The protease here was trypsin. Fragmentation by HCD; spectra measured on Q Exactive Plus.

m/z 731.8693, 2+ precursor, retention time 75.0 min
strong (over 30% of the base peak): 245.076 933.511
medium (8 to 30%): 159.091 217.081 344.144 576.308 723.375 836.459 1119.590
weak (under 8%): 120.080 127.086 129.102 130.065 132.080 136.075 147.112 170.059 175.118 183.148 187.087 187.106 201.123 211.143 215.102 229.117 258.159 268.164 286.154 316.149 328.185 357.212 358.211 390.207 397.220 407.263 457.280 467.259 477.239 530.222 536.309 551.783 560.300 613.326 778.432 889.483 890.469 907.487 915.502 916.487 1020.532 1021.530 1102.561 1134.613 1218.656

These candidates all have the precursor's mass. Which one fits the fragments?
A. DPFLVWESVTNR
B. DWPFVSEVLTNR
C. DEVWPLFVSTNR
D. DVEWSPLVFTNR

Option C. b and y ions matched to peaks: 3 for A, 2 for B, 14 for C and 9 for D.

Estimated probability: 99%
Annotation:
ion	m/z
imm F	120.080
imm W	159.091
y1	175.118
int PL-CO	183.148
int VS	187.106
int EV-CO	201.123
int PL	211.143
a2	217.081
int EV	229.117
b2	245.076
int VW-CO	258.159
int VW	286.154
a3	316.149
b3	344.144
int PLF	358.211
y3	390.207
int WPL	397.220
int PLFV	457.280
y8++	467.259
y4	477.239
b4	530.222
y9-NH3++	551.783
y9++	560.300
y5	576.308
y6	723.375
y7	836.459
y8-H2O	915.502
y8-NH3	916.487
y8	933.511
y9-NH3	1102.561
y9	1119.590
y10	1218.656